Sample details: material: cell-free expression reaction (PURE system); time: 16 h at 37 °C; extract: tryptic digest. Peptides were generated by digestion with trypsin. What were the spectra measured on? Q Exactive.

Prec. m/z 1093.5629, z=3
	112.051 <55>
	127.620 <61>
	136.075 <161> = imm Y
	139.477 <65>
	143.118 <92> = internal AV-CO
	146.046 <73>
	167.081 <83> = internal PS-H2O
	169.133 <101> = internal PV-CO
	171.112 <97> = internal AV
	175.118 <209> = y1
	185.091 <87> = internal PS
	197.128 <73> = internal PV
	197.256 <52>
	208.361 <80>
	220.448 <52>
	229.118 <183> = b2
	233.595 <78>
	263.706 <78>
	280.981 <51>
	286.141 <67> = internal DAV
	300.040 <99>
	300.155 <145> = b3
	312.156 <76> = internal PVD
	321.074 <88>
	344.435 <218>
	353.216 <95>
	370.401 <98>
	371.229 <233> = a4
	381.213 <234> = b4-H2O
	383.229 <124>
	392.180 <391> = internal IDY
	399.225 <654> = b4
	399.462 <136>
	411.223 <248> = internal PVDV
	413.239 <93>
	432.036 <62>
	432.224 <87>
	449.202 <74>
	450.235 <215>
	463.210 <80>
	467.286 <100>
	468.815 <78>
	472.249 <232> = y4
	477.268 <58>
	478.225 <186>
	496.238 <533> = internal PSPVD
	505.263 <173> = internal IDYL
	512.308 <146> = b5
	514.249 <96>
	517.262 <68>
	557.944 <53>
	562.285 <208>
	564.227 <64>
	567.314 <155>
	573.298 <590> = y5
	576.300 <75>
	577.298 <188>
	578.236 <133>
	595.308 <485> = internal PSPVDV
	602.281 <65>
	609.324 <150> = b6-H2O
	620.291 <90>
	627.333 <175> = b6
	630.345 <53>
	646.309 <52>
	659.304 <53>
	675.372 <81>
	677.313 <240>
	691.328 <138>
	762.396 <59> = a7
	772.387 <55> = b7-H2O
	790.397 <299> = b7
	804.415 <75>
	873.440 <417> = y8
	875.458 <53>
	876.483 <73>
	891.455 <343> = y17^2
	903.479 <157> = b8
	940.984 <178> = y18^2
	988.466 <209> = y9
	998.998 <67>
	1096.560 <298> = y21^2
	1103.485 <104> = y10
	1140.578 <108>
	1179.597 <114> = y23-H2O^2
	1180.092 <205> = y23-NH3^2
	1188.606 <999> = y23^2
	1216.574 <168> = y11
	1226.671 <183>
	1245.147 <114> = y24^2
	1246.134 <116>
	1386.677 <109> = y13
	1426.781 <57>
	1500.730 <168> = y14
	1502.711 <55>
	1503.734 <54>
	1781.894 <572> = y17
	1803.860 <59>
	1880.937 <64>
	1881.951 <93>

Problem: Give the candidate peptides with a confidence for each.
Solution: LDAVIDYLPSPVDVPAINGILDDGKDTPAER
Probability: 0.99

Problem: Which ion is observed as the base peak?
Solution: The m/z 1188.606 peak is y23^2, meaning the last 23 residues (PSPVDVPAINGILDDGKDTPAER), charge 2+.

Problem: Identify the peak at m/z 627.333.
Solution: At m/z 627.333 the ion is b6, which denotes the first 6 residues (LDAVID), charge 1+.